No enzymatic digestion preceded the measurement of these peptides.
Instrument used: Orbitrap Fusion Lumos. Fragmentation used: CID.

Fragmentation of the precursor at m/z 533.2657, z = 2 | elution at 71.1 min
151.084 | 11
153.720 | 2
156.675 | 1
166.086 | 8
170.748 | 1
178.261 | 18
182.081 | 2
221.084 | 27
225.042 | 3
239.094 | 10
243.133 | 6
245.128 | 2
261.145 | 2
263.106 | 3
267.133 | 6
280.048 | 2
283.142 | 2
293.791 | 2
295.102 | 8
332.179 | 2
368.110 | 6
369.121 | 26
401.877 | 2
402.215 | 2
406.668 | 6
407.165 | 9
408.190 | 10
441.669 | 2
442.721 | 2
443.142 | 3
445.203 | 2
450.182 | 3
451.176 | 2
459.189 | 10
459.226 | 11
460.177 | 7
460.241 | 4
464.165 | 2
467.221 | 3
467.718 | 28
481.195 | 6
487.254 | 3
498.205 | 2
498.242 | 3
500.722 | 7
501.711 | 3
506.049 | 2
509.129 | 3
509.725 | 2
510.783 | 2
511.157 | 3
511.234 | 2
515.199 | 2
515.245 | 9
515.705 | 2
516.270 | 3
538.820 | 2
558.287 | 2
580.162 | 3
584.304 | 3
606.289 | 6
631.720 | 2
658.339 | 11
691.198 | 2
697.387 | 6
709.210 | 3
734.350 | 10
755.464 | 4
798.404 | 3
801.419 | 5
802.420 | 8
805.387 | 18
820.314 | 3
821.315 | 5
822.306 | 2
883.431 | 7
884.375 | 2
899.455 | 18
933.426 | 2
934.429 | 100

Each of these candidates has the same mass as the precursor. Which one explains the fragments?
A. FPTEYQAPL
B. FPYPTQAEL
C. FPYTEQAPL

Answer: B
Matched ions (b and y): 2 for A, 10 for B and 4 for C.

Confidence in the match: almost certain
Matched peaks: 261.145 = y2 | 332.179 = y3 | 460.241 = y4 | 658.339 = y6 | 245.128 = b2 | 408.190 = b3 | 606.289 = b5 | 734.350 = b6 | 805.387 = b7 | 934.429 = b8 | 243.133 = y2-H2O | 459.226 = PYPT internal